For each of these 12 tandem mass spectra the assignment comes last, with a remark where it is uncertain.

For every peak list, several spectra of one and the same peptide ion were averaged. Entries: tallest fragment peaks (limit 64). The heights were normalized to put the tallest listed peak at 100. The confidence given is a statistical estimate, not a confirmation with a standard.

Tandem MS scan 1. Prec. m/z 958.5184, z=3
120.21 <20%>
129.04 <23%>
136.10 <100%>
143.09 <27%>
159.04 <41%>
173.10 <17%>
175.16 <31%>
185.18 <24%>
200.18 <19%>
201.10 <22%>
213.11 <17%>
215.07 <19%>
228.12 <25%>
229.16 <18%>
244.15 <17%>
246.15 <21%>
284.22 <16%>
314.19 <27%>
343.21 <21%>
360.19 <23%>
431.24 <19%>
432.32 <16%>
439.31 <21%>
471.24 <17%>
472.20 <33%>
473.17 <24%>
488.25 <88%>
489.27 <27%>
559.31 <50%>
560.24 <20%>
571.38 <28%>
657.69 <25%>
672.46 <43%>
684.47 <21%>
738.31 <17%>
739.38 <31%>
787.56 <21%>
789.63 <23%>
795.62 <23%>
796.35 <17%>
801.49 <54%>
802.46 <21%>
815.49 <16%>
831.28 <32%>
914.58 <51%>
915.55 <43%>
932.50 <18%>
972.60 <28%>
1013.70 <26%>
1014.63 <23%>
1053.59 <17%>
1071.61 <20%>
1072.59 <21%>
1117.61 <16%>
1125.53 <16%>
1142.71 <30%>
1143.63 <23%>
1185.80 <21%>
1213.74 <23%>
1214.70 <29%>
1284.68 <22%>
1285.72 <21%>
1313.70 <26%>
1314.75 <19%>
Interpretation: VGGGAPVYLSAVLEYLAAEVLELAGNAAR (prob. 99%)
Theoretical neutral mass: 2872.5335 Da | Order not shown by the fragments: V1-P6, V7-A11, L13-E14
Assignments:
ion	m/z
y1+	175.16
y2+	246.15
y3++	159.04
y4+	431.24
y5+	488.25
y6+	559.31
y7+	672.46
y8+	801.49
y9+	914.58
y10+	1013.70
y11+	1142.71
y12+	1213.74
y13+	1284.68
b6+	439.31
b11+	972.60
b12+	1071.61
b14+	1313.70
b14++	657.69
b15++	739.38
b16++	795.62
b17++	831.28
b12-H2O+	1053.59
imm. Y	136.10
y5+ M+1	489.27
y6+ M+1	560.24
y8+ M+1	802.46
y11+ M+1	1143.63
y13+ M+1	1285.72

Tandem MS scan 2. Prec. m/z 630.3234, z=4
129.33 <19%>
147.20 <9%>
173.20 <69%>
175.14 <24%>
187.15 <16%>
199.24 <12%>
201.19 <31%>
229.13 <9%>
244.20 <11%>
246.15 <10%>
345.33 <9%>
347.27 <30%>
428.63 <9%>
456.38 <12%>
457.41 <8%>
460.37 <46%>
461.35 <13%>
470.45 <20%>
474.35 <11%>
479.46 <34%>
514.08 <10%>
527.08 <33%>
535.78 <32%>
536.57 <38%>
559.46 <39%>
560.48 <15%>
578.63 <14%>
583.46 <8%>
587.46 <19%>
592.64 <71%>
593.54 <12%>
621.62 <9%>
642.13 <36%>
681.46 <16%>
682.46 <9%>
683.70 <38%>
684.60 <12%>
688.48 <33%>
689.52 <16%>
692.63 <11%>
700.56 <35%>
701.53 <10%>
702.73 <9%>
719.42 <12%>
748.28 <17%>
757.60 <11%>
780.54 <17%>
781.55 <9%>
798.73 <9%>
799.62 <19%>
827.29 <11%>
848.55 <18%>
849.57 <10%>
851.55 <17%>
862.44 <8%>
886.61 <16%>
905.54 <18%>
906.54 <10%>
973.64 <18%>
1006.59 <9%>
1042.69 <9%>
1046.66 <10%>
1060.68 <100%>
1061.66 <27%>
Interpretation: RSAQFEHTLLVTETGC(+57.02)EVLTAR (prob. 99%)
Theoretical neutral mass: 2517.2646 Da | Order not shown by the fragments: R1-S2, A3-E6, H7-T8
Assignments:
ion	m/z
y1+	175.14
y2+	246.15
y3+	347.27
y4+	460.37
y5+	559.46
y6+	688.48
y7+	848.55
y8+	905.54
y9+	1006.59
b2+	244.20
b6+	719.42
b8++	479.46
b9++	535.78
b10++	592.64
b11++	642.13
b12++	692.63
b11+++ or b7++	428.63
y4+ M+1	461.35
y5+ M+1	560.48
y6+ M+1	689.52
y7+ M+1	849.57
y8+ M+1	906.54

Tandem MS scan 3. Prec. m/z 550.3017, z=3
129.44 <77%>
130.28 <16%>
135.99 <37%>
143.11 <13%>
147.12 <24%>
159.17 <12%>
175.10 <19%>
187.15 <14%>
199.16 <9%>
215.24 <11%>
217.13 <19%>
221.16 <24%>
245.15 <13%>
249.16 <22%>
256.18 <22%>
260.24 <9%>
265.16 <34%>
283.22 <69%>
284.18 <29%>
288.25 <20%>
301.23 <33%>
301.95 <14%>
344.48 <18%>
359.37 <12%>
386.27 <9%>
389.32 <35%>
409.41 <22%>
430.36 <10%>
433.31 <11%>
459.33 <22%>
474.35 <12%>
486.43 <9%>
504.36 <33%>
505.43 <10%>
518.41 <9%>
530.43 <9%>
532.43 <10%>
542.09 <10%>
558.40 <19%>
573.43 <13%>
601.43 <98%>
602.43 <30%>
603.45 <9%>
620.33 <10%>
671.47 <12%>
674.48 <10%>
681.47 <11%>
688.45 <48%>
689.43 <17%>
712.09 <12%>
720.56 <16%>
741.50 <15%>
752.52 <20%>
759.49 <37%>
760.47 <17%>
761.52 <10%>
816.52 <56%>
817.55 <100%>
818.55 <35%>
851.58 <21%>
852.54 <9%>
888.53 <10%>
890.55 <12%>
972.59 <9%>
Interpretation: VKYIGLSEASPDTIR (prob. 99%)
Theoretical neutral mass: 1647.8832 Da | Order not shown by the fragments: V1-L6, P11-D12
Assignments:
ion	m/z
y1+	175.10
y2+	288.25
y3+	389.32
y5+	601.43
y5++	301.23
y6+	688.45
y7+	759.49
y8+	888.53
b6+	674.48
b8+	890.55
b13++	681.47
b4-H2O+ or y4-H2O+	486.43
y4+ or b4+	504.36
y11++ or b11++	573.43
imm. Y	135.99
y5+ M+1	602.43
y6+ M+1	689.43
y7+ M+1	760.47

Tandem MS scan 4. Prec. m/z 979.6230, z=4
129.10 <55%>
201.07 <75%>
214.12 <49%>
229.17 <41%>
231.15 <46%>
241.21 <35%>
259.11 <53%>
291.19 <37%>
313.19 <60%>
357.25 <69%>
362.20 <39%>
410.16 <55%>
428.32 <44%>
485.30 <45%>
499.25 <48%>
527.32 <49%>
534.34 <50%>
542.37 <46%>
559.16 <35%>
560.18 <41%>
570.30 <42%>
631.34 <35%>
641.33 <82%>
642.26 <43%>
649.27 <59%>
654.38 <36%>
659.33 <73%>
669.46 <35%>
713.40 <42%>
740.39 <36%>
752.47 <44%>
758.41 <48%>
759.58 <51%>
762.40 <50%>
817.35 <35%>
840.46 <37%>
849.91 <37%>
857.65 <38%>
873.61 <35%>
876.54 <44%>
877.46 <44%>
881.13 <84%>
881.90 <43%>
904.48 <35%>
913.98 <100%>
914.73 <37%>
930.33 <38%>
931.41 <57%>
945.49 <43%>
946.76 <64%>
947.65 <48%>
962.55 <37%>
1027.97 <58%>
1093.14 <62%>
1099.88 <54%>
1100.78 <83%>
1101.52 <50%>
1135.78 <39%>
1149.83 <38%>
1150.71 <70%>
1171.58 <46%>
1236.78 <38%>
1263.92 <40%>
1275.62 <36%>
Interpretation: TEAEEVVVEDEEEEDEDDDDDDKDDDELDGDASGK (prob. 90%)
Theoretical neutral mass: 3914.4628 Da | Order not shown by the fragments: T1-E2, A3-E5, V8-D10, D15-E16, D17-E27, G30-D31, S33-K35
Assignments:
ion	m/z
y3+	291.19
y4+	362.20
y6+	534.34
y7+	649.27
y8+	762.40
y19++	1027.97
y21++	1149.83
b2+	231.15
b5+	560.18
b6+	659.33
b7+	758.41
b10+	1101.52
y1-H2O+	129.10
b7-H2O+ or y14++	740.39

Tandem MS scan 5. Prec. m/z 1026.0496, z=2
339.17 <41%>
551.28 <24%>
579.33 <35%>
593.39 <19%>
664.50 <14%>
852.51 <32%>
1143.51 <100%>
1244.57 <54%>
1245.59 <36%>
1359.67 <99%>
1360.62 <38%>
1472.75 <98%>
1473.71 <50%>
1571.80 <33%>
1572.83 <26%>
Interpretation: VPGLLVIDTPGHESFSNLR (prob. 90%)
Theoretical neutral mass: 2050.0847 Da | Order not shown by the fragments: V1-L5, P10-H12, E13-R19
Assignments:
ion	m/z
y7+	852.51
y10+	1143.51
y11+	1244.57
y12+	1359.67
y13+	1472.75
y14+	1571.80
b6+	579.33
a4+	339.17
a6+	551.28
a7+	664.50
y11+ M+1	1245.59
y12+ M+1	1360.62
y13+ M+1	1473.71
y14+ M+1	1572.83

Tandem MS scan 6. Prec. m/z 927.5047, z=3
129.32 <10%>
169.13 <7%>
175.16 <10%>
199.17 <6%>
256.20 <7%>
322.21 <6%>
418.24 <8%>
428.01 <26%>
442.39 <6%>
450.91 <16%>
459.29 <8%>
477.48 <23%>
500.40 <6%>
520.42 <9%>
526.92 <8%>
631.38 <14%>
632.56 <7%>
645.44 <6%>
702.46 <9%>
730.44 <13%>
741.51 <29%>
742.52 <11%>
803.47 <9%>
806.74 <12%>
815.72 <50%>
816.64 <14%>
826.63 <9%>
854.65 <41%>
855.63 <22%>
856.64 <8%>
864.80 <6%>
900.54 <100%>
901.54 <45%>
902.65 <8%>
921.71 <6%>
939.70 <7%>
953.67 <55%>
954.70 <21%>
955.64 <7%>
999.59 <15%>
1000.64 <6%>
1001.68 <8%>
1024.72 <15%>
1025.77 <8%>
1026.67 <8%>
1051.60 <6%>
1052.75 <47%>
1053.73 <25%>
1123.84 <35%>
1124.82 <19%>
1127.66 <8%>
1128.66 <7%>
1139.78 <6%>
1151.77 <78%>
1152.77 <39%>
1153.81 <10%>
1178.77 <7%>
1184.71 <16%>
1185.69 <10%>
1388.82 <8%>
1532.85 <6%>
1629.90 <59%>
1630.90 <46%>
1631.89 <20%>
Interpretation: RLLEATGIVVVPGSGFGQVPGTWHFR (prob. 99%)
Theoretical neutral mass: 2779.4922 Da | Order not shown by the fragments: R1-G7, G13-S14, G15-F16, G21-T22
Assignments:
ion	m/z
y1+	175.16
y2+	322.21
y3+	459.29
y4+	645.44
y6+	803.47
y7+	900.54
y7++	450.91
y8+	999.59
y8++	500.40
y9+	1127.66
y10+	1184.71
y12+	1388.82
y14+	1532.85
y15+	1629.90
y15++	815.72
b7+	741.51
b8+	854.65
b8++	428.01
b9+	953.67
b9++	477.48
b10+	1052.75
b10++	526.92
b11+	1151.77
y3-NH3+	442.39
a8+	826.63
a10+	1024.72
a11+	1123.84
parent-H2O+++	921.71
b7+ M+1	742.52
b8+ M+1	855.63
y7+ M+1	901.54
b9+ M+1	954.70
y8+ M+1	1000.64
b10+ M+1	1053.73
y9+ M+1	1128.66
b11+ M+1	1152.77
y10+ M+1	1185.69
y15+ M+1	1630.90

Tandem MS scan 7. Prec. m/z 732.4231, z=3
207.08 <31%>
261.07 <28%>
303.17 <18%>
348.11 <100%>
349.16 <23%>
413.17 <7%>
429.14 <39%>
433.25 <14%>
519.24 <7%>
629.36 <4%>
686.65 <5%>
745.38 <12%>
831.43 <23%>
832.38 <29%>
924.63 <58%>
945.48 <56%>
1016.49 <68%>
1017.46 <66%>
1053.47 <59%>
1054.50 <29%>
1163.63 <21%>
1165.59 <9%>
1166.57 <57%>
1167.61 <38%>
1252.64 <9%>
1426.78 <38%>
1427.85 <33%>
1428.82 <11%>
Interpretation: TVFIIGATNRPDIIDPALLR (prob. 60%)
Assignments:
ion	m/z
y17++	924.63
b3+	348.11
b18-H2O++	945.48
a4+	433.25

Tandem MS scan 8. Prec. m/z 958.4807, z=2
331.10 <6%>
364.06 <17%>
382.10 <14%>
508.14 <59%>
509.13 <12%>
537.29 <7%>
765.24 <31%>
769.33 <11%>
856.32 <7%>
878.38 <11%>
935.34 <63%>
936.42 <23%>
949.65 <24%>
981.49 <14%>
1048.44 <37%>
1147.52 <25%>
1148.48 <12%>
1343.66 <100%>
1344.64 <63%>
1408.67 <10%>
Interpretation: SADGNKPVVIGLAADSGC(+57.02)GK (prob. 90%)
Theoretical neutral mass: 1914.9469 Da | Order not shown by the fragments: S1-G4, N5-K6, P7-V8, A13-D15, S16-G17, C18-K20
Assignments:
ion	m/z
y3+	364.06
y5+	508.14
y8+	765.24
y9+	878.38
y10+	935.34
y11+	1048.44
y12+	1147.52
y14+	1343.66
b4+	331.10
b8+	769.33
b10+	981.49
b15+	1408.67
parent-H2O++	949.65
y5+ M+1	509.13
y10+ M+1	936.42
y12+ M+1	1148.48
y14+ M+1	1344.64

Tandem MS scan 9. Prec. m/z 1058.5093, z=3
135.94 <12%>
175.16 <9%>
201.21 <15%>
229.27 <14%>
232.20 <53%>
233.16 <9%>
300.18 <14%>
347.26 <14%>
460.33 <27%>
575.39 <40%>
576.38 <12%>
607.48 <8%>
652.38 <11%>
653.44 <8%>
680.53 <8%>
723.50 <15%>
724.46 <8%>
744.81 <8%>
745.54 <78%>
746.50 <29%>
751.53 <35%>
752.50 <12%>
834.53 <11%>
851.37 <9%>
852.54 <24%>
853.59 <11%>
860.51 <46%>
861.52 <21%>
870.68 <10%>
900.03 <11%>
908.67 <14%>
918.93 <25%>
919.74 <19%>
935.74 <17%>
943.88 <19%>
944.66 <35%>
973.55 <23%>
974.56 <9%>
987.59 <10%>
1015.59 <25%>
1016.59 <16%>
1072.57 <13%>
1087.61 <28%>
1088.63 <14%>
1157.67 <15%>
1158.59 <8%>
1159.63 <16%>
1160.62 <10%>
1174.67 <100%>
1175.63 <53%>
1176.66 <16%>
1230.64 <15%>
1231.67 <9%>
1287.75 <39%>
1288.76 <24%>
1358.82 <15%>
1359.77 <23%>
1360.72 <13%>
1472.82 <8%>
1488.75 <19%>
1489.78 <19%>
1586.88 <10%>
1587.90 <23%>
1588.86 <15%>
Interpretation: SRGFGFVTYGSAQ(+0.98)EVNNAISNLDGIDLDGR (prob. 99%)
Theoretical neutral mass: 3172.5061 Da | Order not shown by the fragments: S1-F6, G24-I25
Assignments:
ion	m/z
y1+	175.16
y2+	232.20
y3+	347.26
y4+	460.33
y5+	575.39
y7+	745.54
y8+	860.51
y9+	973.55
y10+	1087.61
y11+	1174.67
y12+	1287.75
y13+	1358.82
y14+	1472.82
y15+	1586.88
b6+	652.38
b7+	751.53
b8+	852.54
b9+	1015.59
b10+	1072.57
b11+	1159.63
b12+	1230.64
b13+	1359.77
b13++	680.53
b14+	1488.75
b15+	1587.90
b16++	851.37
b17++	908.67
a7+	723.50
a9+	987.59
b8-H2O+ or y16-H2O++	834.53
b22++ or y11-NH3+	1157.67
y5+ M+1	576.38
y7+ M+1	746.50
b7+ M+1	752.50
b8+ M+1	853.59
y8+ M+1	861.52
y9+ M+1	974.56
b9+ M+1	1016.59
y10+ M+1	1088.63
b11+ M+1	1160.62
y11+ M+1	1175.63
b12+ M+1	1231.67
y12+ M+1	1288.76
b13+ M+1	1360.72
b14+ M+1	1489.78
b15+ M+1	1588.86

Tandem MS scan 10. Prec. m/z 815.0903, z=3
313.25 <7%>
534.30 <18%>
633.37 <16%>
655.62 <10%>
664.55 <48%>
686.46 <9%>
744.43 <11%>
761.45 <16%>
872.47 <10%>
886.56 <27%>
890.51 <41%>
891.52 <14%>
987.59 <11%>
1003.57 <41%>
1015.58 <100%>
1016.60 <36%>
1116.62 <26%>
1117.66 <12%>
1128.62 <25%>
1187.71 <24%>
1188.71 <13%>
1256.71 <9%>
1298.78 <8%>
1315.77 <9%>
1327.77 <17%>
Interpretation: RLESLSEAELQALLEQVEEEK (prob. 99%)
Theoretical neutral mass: 2442.2490 Da | Order not shown by the fragments: R1-S6, E7-A8, E18-K21
Assignments:
ion	m/z
y4+	534.30
y5+	633.37
y6+	761.45
y7+	890.51
y8+	1003.57
y9+	1116.62
y10+	1187.71
y11+	1315.77
b6+	686.46
b8+	886.56
b9+	1015.58
b10+	1128.62
b11+	1256.71
b12+	1327.77
b12++	664.55
y6-NH3+	744.43
y7-H2O+	872.47
y11-NH3+	1298.78
b12-H2O++	655.62
a9+	987.59
y7+ M+1	891.52
b9+ M+1	1016.60
y9+ M+1	1117.66
y10+ M+1	1188.71

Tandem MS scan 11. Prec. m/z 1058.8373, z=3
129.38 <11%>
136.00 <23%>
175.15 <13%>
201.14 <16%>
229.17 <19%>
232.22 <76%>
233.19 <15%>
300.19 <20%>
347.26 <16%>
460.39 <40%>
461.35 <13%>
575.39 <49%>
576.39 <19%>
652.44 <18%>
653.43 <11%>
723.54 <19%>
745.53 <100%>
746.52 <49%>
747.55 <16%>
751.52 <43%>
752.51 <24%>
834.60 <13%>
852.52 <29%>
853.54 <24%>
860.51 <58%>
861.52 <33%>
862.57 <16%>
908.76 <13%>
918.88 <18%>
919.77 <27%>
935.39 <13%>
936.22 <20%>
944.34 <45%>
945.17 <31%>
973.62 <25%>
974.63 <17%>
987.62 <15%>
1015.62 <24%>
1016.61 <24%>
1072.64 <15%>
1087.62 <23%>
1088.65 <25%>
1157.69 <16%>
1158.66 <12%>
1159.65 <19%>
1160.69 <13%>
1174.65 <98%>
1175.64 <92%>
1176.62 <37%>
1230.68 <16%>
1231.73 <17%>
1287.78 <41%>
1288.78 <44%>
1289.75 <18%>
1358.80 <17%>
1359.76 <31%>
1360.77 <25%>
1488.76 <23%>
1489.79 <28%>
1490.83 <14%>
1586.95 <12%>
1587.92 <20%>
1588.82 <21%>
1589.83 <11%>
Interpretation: SRGFGFVTYGSAEEVN(+0.98)NAISNLDGIDLDGR (prob. 55%); alternatively SRGFGFVTYGSAEEVNN(+0.98)AISNLDGIDLDGR (prob. 35%); alternatively SRGFGFVTYGSAEEVNNAISN(+0.98)LDGIDLDGR (prob. 5%)
The fragments leave the site open.
Assignments for the leading candidate:
ion	m/z
y1+	175.15
y2+	232.22
y3+	347.26
y4+	460.39
y5+	575.39
y7+	745.53
y8+	860.51
y9+	973.62
y10+	1087.62
y11+	1174.65
y12+	1287.78
y13+	1358.80
y17++	908.76
b6+	652.44
b7+	751.52
b8+	852.52
b9+	1015.62
b10+	1072.64
b11+	1159.65
b12+	1230.68
b13+	1359.76
b14+	1488.76
b18++	944.34
y11-NH3+	1157.69
b8-H2O+	834.60
a7+	723.54
a9+	987.62
y15+ or b15+	1587.92
y4+ M+1	461.35
y5+ M+1	576.39
y7+ M+1	746.52
b7+ M+1	752.51
y8+ M+1	861.52
y9+ M+1	974.63
y11-NH3+ M+1	1158.66
b11+ M+1	1160.69
y11+ M+1	1175.64
b13+ M+1	1360.77

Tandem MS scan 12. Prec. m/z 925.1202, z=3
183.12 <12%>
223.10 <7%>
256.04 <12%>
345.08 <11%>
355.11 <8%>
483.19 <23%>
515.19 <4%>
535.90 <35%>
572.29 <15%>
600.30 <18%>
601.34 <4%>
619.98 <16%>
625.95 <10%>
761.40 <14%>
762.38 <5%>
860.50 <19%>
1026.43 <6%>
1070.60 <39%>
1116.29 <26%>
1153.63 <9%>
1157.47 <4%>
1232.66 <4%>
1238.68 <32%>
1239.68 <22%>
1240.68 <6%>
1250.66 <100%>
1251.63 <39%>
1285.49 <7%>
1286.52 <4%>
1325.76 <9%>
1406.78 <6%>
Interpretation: VGDGDVGPNTGGMGAYSPAPIVTDELKR (prob. 90%)
Theoretical neutral mass: 2772.3389 Da | Order not shown by the fragments: V1-V6, P8-G12, G14-A15, P18-A19, P20-I21, T23-R28
Assignments:
ion	m/z
y6+	761.40
y7+	860.50
y9+	1070.60
y9++	535.90
y11+	1238.68
y11++	619.98
y12+	1325.76
y22++	1116.29
b7+	600.30
b12+	1026.43
b13+	1157.47
b15+	1285.49
a6+	515.19
a7+	572.29
b7+ M+1	601.34
y6+ M+1	762.38
y11+ M+1	1239.68
b15+ M+1	1286.52

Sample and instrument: Species of origin: Zea mays. Acquired with HCD fragmentation. The fragment scans are low resolution (about ±0.5 m/z).